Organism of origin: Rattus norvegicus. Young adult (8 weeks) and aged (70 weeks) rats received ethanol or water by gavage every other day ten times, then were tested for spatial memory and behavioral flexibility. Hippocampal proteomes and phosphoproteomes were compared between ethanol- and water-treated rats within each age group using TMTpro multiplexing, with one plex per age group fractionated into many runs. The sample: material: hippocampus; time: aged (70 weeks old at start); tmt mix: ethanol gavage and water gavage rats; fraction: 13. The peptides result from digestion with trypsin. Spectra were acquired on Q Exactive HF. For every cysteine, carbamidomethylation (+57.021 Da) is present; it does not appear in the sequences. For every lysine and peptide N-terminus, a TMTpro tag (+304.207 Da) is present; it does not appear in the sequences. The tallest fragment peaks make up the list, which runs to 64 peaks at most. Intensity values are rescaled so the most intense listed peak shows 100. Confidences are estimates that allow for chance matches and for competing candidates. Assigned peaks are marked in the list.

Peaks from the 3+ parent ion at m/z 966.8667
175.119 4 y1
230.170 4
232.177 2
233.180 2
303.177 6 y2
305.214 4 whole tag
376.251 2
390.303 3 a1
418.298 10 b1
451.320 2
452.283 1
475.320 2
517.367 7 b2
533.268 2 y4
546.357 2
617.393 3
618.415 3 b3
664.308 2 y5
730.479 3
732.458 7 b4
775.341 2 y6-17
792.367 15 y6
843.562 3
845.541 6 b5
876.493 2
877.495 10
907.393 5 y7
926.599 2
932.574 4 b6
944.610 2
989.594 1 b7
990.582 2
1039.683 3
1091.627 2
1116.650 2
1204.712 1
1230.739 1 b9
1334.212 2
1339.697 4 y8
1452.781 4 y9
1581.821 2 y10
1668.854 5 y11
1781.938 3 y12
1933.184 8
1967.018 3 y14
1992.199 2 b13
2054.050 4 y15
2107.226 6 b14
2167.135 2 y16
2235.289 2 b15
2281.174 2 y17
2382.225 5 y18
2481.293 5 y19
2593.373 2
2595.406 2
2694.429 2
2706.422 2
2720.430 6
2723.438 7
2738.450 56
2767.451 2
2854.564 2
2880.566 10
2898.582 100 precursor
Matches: {"LVTNLSGQLSELKDQMTEQR": 0.99}
PTMs: only the fixed ones
Elemental formula: C111[13C]14H214N30[15N]4O41S
Calculated monoisotopic mass: 2897.5778 Da
Precursor error: +0.2 ppm
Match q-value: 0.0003
Source protein: Inositol 1,4,5-trisphosphate-gated calcium channel ITPR1 (Itpr1, P29994)
Residues: 2708-2727
Taxon: Rattus norvegicus
Stretches of unproven order: T17-E18